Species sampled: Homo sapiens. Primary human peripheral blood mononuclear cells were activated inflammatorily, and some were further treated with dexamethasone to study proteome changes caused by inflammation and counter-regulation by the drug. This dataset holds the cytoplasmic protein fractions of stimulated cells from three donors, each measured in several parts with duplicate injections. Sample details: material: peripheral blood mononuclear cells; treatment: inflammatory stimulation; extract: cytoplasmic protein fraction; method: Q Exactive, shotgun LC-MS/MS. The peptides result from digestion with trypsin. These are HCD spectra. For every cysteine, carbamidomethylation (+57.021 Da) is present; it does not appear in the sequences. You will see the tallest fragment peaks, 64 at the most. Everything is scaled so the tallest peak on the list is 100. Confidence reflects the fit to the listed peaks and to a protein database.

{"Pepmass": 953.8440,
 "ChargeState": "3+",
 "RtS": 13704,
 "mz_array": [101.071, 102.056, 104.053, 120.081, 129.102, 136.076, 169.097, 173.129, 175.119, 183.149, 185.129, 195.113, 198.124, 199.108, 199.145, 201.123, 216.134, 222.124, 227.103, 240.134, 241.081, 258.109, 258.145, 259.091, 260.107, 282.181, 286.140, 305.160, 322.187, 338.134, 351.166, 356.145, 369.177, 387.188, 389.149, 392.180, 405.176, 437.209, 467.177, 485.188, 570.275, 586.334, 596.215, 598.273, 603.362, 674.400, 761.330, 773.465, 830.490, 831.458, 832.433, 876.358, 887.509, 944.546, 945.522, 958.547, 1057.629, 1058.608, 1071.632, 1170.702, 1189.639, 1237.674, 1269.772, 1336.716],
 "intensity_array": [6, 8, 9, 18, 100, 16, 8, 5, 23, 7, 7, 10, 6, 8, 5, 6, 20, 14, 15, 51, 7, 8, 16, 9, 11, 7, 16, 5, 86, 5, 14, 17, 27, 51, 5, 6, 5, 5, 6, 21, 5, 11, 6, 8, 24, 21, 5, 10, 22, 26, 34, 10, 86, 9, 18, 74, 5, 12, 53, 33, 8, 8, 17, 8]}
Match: EKEPEEELYDLSKVVLAGGVAPALFR (confident, 99%)
Theoretical neutral mass: 2858.5066 Da | Mass error: +1.3 ppm | Bonds covered: 13 of 25 | Source protein: Fermitin family homolog 3 (FERMT3, Q86UX7) | Neutral mass: 2858.510 Da | Residues whose order the peaks leave open: E1-K2, P4-K13, P22-L24
Labelled peaks:
y1: 175.119
y2: 322.187
y5: 603.362
y6: 674.400
y7: 773.465
y8: 830.490
y9: 887.509
y10: 958.547
y11: 1071.632
y12: 1170.702
y13: 1269.772
b2: 258.145
b3: 387.188
y2-NH3: 305.160
y5-NH3: 586.334
b2-H2O: 240.134
b3-H2O: 369.177
a1: 102.056
int. AP: 169.097
int. LS-CO: 173.129
int. LA: 185.129
int. SK-H2O: 198.124
int. EP-CO: 199.108
int. VV: 199.145
int. LS: 201.123
int. SK: 216.134
int. EP: 227.103
int. EE-H2O: 241.081
int. EE: 259.091
int. PAL: 282.181
int. EPE-H2O: 338.134
int. EPE: 356.145
int. LYD: 392.180
int. EPEE: 485.188
int. PEEEL: 598.273
F immonium: 120.081
Y immonium: 136.076